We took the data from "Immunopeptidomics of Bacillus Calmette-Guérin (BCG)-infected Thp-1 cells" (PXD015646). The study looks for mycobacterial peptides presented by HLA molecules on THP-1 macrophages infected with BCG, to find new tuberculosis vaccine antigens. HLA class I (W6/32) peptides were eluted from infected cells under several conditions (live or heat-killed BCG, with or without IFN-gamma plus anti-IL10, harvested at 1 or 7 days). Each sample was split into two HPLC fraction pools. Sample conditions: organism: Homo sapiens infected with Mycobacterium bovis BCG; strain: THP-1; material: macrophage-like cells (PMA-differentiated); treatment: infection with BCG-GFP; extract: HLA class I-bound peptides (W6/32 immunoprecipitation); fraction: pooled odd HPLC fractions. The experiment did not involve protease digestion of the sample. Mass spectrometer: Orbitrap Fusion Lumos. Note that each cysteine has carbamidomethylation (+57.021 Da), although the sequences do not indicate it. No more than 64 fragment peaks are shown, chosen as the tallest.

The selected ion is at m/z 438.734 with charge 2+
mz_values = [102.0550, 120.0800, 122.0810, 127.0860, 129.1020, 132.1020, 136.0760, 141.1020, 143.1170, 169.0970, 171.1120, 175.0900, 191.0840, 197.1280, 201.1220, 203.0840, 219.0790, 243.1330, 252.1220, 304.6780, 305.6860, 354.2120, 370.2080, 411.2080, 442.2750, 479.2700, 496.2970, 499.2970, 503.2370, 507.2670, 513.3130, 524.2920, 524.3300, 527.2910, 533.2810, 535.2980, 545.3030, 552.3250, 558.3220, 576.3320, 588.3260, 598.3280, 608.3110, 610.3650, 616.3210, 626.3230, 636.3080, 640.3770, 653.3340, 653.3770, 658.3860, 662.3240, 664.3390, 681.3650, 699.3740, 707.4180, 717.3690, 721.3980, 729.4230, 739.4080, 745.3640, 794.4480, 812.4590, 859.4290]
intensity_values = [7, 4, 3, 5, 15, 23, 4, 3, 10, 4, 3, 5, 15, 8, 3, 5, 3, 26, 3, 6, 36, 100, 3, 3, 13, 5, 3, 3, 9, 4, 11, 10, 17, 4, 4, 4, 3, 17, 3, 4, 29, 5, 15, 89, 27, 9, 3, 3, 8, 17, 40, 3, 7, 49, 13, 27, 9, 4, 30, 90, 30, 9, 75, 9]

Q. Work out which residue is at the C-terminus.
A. L/I, leucine or isoleucine.

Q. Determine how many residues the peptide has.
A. Length: 8 residues.

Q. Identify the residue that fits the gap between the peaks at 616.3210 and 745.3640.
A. Subtraction gives 129.0430, which matches the residue mass of glutamate (E) (129.0426).

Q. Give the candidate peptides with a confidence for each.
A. M(+15.99)AGRALEL
P(correct): 99%

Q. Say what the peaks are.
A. 681.3650 [b7-CH4SO], 658.3860 [y6], 745.3640 [b7], 729.4230 [y7], 588.3260 [a6], 616.3210 [b6], 243.1330 [y2-H2O], 132.1020 [y1], 552.3250 [b6-CH4SO], 191.0840 [a2], 717.3690 [a7], 503.2370 [b5], 102.0550 [Imm-E], 219.0790 [b2], 640.3770 [y6-H2O], 252.1220 [b5^2]

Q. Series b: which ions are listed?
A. b2, b5, b6 and b7.

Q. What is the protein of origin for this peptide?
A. 18S rRNA (guanine-N(7))-methyltransferase (BUD23, O43709, Homo sapiens), residues 39 to 46.

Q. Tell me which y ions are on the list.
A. y1, y6 and y7.